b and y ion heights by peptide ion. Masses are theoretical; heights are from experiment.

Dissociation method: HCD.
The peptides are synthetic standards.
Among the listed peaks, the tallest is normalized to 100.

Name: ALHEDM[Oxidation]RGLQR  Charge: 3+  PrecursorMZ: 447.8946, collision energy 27
175.119/3.9 [y1]
185.128/6.6 [b2]
322.187/13.2 [b3]
388.713/100.0 [y6(2+)]
446.227/7.9 [y7(2+)]
451.230/2.6 [b4]
473.283/3.9 [y4]
510.748/32.9 [y8(2+)]
566.257/22.4 [b5]
579.278/56.6 [y9(2+)]
635.820/2.6 [y10(2+)]

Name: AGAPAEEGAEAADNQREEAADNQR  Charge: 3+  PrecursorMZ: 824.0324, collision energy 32
129.066/10.0 [b2]
175.119/5.0 [y1]
200.103/7.0 [b3]
297.156/8.0 [b4]
303.178/2.0 [y2]
368.193/5.0 [b5]
417.220/34.0 [y3]
497.235/5.0 [b6]
532.247/3.0 [y4]
544.758/2.0 [y9(2+)]
603.284/3.0 [y5]
608.787/2.0 [y10(2+)]
626.278/3.0 [b7]
665.808/46.0 [y11(2+)]
674.322/8.0 [y6]
723.322/8.0 [y12(2+)]
758.840/17.0 [y13(2+)]
794.359/34.0 [y14(2+)]
803.364/3.0 [y7]
858.880/32.0 [y15(2+)]
894.399/21.0 [y16(2+)]
922.910/100.0 [y17(2+)]
932.407/3.0 [y8]
987.431/65.0 [y18(2+)]
1051.952/60.0 [y19(2+)]
1087.471/52.0 [y20(2+)]
1135.997/28.0 [y21(2+)]
1171.516/3.0 [y22(2+)]
1330.609/1.0 [y11]

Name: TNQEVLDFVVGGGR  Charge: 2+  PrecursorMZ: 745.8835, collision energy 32
175.119/1.0 [y1]
216.098/19.0 [b2]
232.140/1.0 [y2]
289.162/4.0 [y3]
344.156/16.0 [b3]
346.183/31.0 [y4]
445.252/29.0 [y5]
473.199/17.0 [b4]
544.320/18.0 [y6]
572.267/7.0 [b5]
691.389/50.0 [y7]
806.416/59.0 [y8]
919.500/100.0 [y9]
1018.568/57.0 [y10]
1147.611/44.0 [y11]
1275.669/12.0 [y12]

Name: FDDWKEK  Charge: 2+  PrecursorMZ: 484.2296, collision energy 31
147.113/16.0 [y1]
263.103/42.0 [b2]
276.155/17.0 [y2]
295.668/5.0 [y4(2+)]
353.182/13.0 [y5(2+)]
378.130/25.0 [b3]
404.250/27.0 [y3]
410.695/20.0 [y6(2+)]
564.209/3.0 [b4]
590.330/48.0 [y4]
692.304/3.0 [b5]
705.357/75.0 [y5]
820.384/100.0 [y6]

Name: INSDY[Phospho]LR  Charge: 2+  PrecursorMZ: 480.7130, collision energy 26
175.119/9.0 [y1]
228.134/26.0 [b2]
288.203/14.0 [y2]
367.149/4.0 [y5(2+)]
424.171/11.0 [y6(2+)]
531.233/13.0 [y3]
646.260/14.0 [y4]
733.292/100.0 [y5]
847.335/63.0 [y6]

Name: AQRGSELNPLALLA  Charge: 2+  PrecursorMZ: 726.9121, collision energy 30
203.139/12.0 [y2]
316.223/3.0 [y3]
428.717/15.0 [b8(2+)]
477.244/52.0 [b9(2+)]
533.786/51.0 [b10(2+)]
569.304/100.0 [b11(2+)]
597.397/3.0 [y6]
625.846/16.0 [b12(2+)]
629.300/2.0 [b6]
682.388/1.0 [b13(2+)]
742.384/4.0 [b7]
856.427/40.0 [b8]
1066.564/7.0 [b10]
1137.601/27.0 [b11]
1250.685/16.0 [b12]

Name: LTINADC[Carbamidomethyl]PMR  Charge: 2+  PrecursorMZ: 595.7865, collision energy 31
175.119/12.0 [y1]
215.139/37.0 [b2]
403.212/16.0 [y3]
432.179/2.0 [y7(2+)]
442.266/2.0 [b4]
488.721/7.0 [y8(2+)]
563.243/42.0 [y4]
678.270/33.0 [y5]
749.307/40.0 [y6]
863.350/100.0 [y7]
976.434/52.0 [y8]
1077.482/16.0 [y9]

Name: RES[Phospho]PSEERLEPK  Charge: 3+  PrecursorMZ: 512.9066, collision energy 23
147.113/1.0 [y1]
244.166/42.0 [y2]
286.151/3.0 [b2]
321.700/1.0 [y5(2+)]
386.222/12.0 [y6(2+)]
453.149/6.0 [b3]
526.214/1.0 [b8(2+)]
542.785/36.0 [y9(2+)]
582.756/2.0 [b9(2+)]
626.284/3.0 [y10(2+)]
647.277/100.0 [b10(2+)]
695.804/3.0 [b11(2+)]
766.277/6.0 [b6]

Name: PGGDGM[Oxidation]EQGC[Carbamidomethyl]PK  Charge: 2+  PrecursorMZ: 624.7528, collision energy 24
147.113/9.0 [y1]
155.081/29.0 [b2]
212.103/8.0 [b3]
244.166/100.0 [y2]
327.130/73.0 [b4]
461.218/31.0 [y4]
531.187/10.0 [b6]
576.226/23.0 [y11(2+)]
589.276/25.0 [y5]
660.229/8.0 [b7]
718.319/24.0 [y6]
788.288/9.0 [b8]
865.354/10.0 [y7]
922.376/69.0 [y8]
1005.340/59.0 [b10]
1094.424/12.0 [y10]
1151.446/51.0 [y11]

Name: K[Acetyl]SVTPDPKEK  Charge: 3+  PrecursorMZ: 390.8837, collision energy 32
147.113/7.0 [y1]
251.155/100.0 [y4(2+)]
258.145/38.0 [b2]
276.155/18.0 [y2]
357.213/24.0 [b3]
404.250/27.0 [y3]
407.719/6.0 [y7(2+)]
458.261/26.0 [b4]
501.303/61.0 [y4]
616.330/5.0 [y5]
670.341/2.0 [b6]
713.383/17.0 [y6]
814.430/7.0 [y7]

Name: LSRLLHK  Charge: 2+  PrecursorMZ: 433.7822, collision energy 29
147.113/57.0 [y1]
201.123/7.0 [b2]
284.172/21.0 [y2]
357.224/14.0 [b3]
360.729/30.0 [b6(2+)]
377.240/4.0 [y6(2+)]
397.256/1.0 [y3]
470.309/12.0 [b4]
510.340/3.0 [y4]
583.393/66.0 [b5]
666.441/2.0 [y5]
720.452/100.0 [b6]
753.473/10.0 [y6]

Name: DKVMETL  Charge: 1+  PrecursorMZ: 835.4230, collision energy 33
132.102/7.0 [y1]
233.150/35.0 [y2]
244.129/78.0 [b2]
343.198/100.0 [b3]
362.192/7.0 [y3]
474.238/42.0 [b4]
493.233/9.0 [y4]
592.301/2.0 [y5]
603.281/33.0 [b5]
704.328/17.0 [b6]
720.396/4.0 [y6]

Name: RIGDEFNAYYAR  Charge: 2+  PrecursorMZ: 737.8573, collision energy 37
175.119/100.0 [y1]
246.156/10.0 [y2]
327.214/7.0 [b3]
409.219/7.0 [y3]
416.701/4.0 [b7(2+)]
442.241/77.0 [b4]
452.220/10.0 [b8(2+)]
571.283/24.0 [b5]
572.283/16.0 [y4]
643.320/13.0 [y5]
718.352/18.0 [b6]
757.363/15.0 [y6]
832.395/33.0 [b7]
903.432/50.0 [b8]
904.431/44.0 [y7]
1033.474/68.0 [y8]
1066.495/34.0 [b9]
1148.501/7.0 [y9]
1205.522/39.0 [y10]
1229.559/12.0 [b10]
1300.596/8.0 [b11]
1318.606/26.0 [y11]